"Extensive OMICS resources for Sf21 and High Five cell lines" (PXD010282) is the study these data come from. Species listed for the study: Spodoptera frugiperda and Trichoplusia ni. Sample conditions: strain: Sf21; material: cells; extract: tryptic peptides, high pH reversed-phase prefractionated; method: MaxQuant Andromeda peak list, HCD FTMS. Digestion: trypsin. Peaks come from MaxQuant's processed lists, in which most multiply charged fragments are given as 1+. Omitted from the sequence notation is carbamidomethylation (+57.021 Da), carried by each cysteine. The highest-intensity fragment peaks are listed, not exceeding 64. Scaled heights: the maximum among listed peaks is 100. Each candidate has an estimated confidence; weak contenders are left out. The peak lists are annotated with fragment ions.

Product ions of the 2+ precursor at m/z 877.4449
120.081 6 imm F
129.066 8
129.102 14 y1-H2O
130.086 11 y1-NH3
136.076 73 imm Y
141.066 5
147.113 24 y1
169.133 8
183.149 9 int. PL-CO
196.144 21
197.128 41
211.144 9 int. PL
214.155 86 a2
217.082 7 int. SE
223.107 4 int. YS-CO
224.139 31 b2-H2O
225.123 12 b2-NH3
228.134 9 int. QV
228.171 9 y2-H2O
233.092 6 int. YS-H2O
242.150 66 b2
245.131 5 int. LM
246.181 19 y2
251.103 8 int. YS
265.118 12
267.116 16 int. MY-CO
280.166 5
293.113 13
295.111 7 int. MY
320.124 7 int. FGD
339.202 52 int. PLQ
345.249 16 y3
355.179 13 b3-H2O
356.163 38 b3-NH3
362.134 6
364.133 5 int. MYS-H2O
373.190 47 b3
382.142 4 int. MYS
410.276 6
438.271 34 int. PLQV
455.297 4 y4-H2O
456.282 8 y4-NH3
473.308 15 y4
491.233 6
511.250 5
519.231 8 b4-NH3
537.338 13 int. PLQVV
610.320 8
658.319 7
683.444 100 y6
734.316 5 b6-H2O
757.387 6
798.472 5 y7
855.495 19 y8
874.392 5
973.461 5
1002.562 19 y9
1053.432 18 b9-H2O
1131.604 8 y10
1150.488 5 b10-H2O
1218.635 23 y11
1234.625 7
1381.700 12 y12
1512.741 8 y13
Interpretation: QLMYSEFGDPLQVVK
How sure: secure
Mods: none | Theoretical neutral mass: 1752.8757 Da | Mass error: -0.2 ppm | Backbone bonds with an ion: 12 of 14 | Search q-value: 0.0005 | Stretches of unproven order: Q1-L2, P10-L11